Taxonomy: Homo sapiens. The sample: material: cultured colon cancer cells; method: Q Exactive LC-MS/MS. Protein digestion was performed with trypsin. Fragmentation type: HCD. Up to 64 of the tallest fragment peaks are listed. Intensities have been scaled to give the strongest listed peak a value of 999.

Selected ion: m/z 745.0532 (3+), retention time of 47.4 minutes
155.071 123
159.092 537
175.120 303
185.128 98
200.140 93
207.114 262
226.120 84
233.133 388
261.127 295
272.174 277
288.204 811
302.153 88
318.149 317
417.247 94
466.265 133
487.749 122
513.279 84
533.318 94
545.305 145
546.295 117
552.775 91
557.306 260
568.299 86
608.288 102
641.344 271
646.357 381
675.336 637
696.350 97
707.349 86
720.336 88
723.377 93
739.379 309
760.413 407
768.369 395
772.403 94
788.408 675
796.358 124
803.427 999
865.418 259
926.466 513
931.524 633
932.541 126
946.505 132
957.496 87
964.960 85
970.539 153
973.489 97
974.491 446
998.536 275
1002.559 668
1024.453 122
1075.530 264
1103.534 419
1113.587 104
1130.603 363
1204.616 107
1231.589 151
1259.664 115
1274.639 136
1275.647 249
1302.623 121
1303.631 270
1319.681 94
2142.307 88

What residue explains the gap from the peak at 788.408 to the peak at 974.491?
The separation is 186.083, consistent with tryptophan (W) at residue mass 186.079.

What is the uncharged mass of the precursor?
Take the m/z, subtract 1.00728, multiply what remains by 3, and you get 2232.138 Da.

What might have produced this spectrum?
INREQFWEQAKKEEELR [99%]

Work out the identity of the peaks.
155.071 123 unassigned
159.092 537 Imm-W
175.120 303 y1
185.128 98 unassigned
200.140 93 a2
207.114 262 unassigned
226.120 84 unassigned
233.133 388 unassigned
261.127 295 unassigned
272.174 277 unassigned
288.204 811 y2
302.153 88 unassigned
318.149 317 unassigned
417.247 94 y3
466.265 133 y7 2+
487.749 122 b7 2+
513.279 84 b4
533.318 94 unassigned
545.305 145 unassigned
546.295 117 y4
552.775 91 unassigned
557.306 260 y9-NH3 2+
568.299 86 unassigned
608.288 102 unassigned
641.344 271 b5
646.357 381 unassigned
675.336 637 y5
696.350 97 unassigned
707.349 86 b11-NH3 2+
720.336 88 unassigned
723.377 93 y11 2+
739.379 309 parent-NH3 3+
760.413 407 a6
768.369 395 unassigned
772.403 94 unassigned
788.408 675 b6
796.358 124 unassigned
803.427 999 y6
865.418 259 unassigned
926.466 513 unassigned
931.524 633 y7
932.541 126 unassigned
946.505 132 unassigned
957.496 87 unassigned
964.960 85 b15-NH3 2+
970.539 153 unassigned
973.489 97 b15 2+
974.491 446 b7
998.536 275 unassigned
1002.559 668 y8
1024.453 122 unassigned
1075.530 264 a8
1103.534 419 b8
1113.587 104 y9-NH3
1130.603 363 unassigned
1204.616 107 unassigned
1231.589 151 b9
1259.664 115 y10
1274.639 136 a10
1275.647 249 unassigned
1302.623 121 b10
1303.631 270 unassigned
1319.681 94 unassigned
2142.307 88 unassigned

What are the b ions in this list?
b4, b5, b6, b7, b8, b9, b10 and b15.